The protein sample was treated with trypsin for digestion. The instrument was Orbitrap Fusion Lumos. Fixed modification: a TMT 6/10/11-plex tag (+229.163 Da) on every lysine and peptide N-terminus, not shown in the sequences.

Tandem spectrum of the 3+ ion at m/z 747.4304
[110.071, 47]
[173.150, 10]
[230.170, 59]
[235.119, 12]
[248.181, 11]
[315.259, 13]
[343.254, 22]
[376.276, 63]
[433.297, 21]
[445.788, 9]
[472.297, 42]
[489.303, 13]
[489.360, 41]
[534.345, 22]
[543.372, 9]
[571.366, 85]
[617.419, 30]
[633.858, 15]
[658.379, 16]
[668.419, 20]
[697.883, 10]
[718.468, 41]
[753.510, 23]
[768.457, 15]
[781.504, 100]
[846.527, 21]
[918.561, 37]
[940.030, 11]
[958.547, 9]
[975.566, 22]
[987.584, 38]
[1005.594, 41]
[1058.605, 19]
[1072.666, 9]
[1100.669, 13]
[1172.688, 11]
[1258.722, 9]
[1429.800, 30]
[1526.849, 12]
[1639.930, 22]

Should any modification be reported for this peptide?
Yes, namely oxidation on M9.

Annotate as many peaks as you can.
376.276 y1 +K
489.360 y2 +L
617.419 y3 +Q
718.468 y4 +T
846.527 y5 +Q
975.566 y6 +E
343.254 b1 +I
472.297 b2 +E
571.366 b3 +V
668.419 b4 +P
781.504 b5 +L
918.561 b6 +H
1005.594 b7 +S
697.883 b10 2+ +LM[Oxidation]E
958.547 y6-NH3
1058.605 y7-CH4SO
1258.722 y9-CH4SO
987.584 b7-H2O
1100.669 b8-H2O
315.259 a1
543.372 a3
753.510 a5
110.071 immonium H
230.170 whole tag

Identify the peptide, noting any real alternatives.
IEVPLHSLM[Oxidation]EQTQLK, secure, 99%